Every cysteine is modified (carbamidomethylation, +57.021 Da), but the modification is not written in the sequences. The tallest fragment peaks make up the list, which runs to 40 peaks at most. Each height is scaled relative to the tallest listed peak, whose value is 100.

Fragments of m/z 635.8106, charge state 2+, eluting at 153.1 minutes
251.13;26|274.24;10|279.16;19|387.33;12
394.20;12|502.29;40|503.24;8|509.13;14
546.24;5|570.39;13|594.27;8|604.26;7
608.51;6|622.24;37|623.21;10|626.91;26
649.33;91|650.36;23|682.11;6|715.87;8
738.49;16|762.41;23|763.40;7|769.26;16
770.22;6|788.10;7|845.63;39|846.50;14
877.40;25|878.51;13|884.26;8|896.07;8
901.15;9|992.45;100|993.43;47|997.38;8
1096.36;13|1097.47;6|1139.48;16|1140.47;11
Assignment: MFDDLFDLVR [0.99]
Formula: C58H87N13O17S
Theoretical neutral mass: 1269.6064 Da
Backbone bonds with an ion: 9 of 9
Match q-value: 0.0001
Stretches of unproven order: none
Peak assignments:
251.13;26 a2|274.24;10 y2|279.16;19 b2|387.33;12 y3
394.20;12 b3|502.29;40 y4|503.24;8 y4 iso1|509.13;14 b4
546.24;5 n/a|570.39;13 y9++|594.27;8 a5|604.26;7 b5-H2O
608.51;6 n/a|622.24;37 b5|623.21;10 b5 iso1|626.91;26 p-H2O++
649.33;91 y5|650.36;23 y5 iso1|682.11;6 n/a|715.87;8 n/a
738.49;16 n/a|762.41;23 y6|763.40;7 y6 iso1|769.26;16 b6
770.22;6 b6 iso1|788.10;7 n/a|845.63;39 n/a|846.50;14 n/a
877.40;25 y7|878.51;13 y7 iso1|884.26;8 b7|896.07;8 n/a
901.15;9 n/a|992.45;100 y8|993.43;47 y8 iso1|997.38;8 b8
1096.36;13 b9|1097.47;6 b9 iso1|1139.48;16 y9|1140.47;11 y9 iso1

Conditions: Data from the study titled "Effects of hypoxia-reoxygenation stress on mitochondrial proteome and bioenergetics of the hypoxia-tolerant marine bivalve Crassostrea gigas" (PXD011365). Organism: Magallana gigas. Proteolysis: trypsin. MS2 fragmentation method: CID. Low-resolution MS/MS; allow 0.5 m/z on fragment masses.